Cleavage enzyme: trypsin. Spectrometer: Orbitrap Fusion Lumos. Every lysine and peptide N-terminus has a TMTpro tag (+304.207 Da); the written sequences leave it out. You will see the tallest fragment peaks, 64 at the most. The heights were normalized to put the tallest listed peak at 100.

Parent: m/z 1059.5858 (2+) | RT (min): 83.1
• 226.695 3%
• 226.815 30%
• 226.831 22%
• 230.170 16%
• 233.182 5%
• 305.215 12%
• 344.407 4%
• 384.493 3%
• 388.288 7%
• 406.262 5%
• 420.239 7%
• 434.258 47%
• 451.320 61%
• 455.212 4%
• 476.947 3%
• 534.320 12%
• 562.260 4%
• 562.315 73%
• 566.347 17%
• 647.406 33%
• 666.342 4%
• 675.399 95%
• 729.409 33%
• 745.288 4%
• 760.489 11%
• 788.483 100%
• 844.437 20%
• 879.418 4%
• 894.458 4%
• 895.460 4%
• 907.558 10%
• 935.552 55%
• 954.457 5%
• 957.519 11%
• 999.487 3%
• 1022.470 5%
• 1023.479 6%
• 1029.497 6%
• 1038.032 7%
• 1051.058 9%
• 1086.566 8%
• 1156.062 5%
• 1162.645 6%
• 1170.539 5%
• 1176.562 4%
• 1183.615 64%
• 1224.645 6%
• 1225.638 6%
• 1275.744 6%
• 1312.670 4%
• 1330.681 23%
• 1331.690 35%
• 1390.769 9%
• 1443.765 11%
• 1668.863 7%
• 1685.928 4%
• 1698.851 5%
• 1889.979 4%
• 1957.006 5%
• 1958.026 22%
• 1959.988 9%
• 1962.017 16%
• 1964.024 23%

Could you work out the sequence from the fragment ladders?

A neutral mass of 2117.157 Da follows from the precursor at m/z 1059.5858 with charge 2+.

y ladder as read from the C-terminus, with water plus a proton (19.018) as the base:
y1 451.320: +432.302 = K(+304.21)
y2 566.347: +115.027 = D
y3 729.409: +163.062 = Y
y4 844.437: +115.028 = D
y5 957.519: +113.082 = L/I
y6 1086.566: +129.047 = E
y7 1183.615: +97.049 = P
y8 1330.681: +147.066 = F
y9 1443.765: +113.084 = L/I
Step from the last y ion to MH+: 674.40 = an open gap

b ladder from the N-terminus, baseline proton = 1.007:
b1 434.258: +433.251 = E with the terminal +304.21
b2 562.315: +128.057 = Q
b3 675.399: +113.084 = L/I
b4 788.483: +113.084 = L/I
b5 935.552: +147.069 = F

The matched sequence, EQIIFPEIDYDK, has a theoretical mass of 2117.154 Da. The masses do not tell L from I, so that choice is not read from the ladders.

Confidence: 0.99
Explained peaks: 305.215 -> cleaved tag, 406.262 -> a1, 434.258 -> b1, 451.320 -> y1, 455.212 -> internal-PEID, 534.320 -> a2, 562.315 -> b2, 566.347 -> y2, 647.406 -> a3, 675.399 -> b3, 729.409 -> y3, 760.489 -> a4, 788.483 -> b4, 844.437 -> y4, 907.558 -> a5, 935.552 -> b5, 957.519 -> y5, 1086.566 -> y6, 1183.615 -> y7, 1312.670 -> y8-18, 1330.681 -> y8, 1331.690 -> y8 isotope, 1443.765 -> y9